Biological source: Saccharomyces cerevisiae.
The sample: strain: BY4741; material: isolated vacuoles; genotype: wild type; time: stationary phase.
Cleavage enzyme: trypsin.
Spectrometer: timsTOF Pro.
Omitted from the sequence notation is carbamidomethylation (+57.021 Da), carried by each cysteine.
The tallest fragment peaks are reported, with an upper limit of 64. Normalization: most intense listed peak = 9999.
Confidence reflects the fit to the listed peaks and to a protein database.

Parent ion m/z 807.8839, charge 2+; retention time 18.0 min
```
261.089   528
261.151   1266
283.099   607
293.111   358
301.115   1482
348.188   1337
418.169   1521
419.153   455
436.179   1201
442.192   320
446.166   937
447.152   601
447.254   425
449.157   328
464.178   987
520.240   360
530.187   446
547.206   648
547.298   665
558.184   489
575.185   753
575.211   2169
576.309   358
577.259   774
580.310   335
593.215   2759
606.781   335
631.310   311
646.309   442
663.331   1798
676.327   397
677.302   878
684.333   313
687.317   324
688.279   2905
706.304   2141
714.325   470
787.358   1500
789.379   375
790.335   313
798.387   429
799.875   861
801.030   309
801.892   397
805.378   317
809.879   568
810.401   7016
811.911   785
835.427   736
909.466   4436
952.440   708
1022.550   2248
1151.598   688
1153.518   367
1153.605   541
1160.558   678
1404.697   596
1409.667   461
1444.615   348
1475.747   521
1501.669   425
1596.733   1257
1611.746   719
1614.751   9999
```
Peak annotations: 810.401 = y7, 909.466 = y8, 593.215 = b5, 1022.550 = y9, 575.211 = b5-H2O, 706.304 = b6, 663.331 = y6, 787.358 = b7-H2O, 301.115 = b3, 348.188 = y3, 464.178 = b4, 446.166 = b4-H2O, 952.440 = b8, 1151.598 = y10, 447.152 = b4-NH3, 646.309 = y6-NH3, 447.254 = y4, 520.240 = int(NYEI), 293.111 = int(YE), 576.309 = y10^2, 805.378 = b7
Candidates:
* EGNYEIVFDTVSNK (0.99)
Modified residues: none
Formula: C71H107N17O26
Monoisotopic mass: 1613.7573 Da
Precursor mass error: -2.5 ppm
Intensity explained: 47%
Cleavages seen: 8 of 13
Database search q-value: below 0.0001
Organism: Saccharomyces cerevisiae
Residues whose order the peaks leave open: E1-N3, D9-T10, S12-K14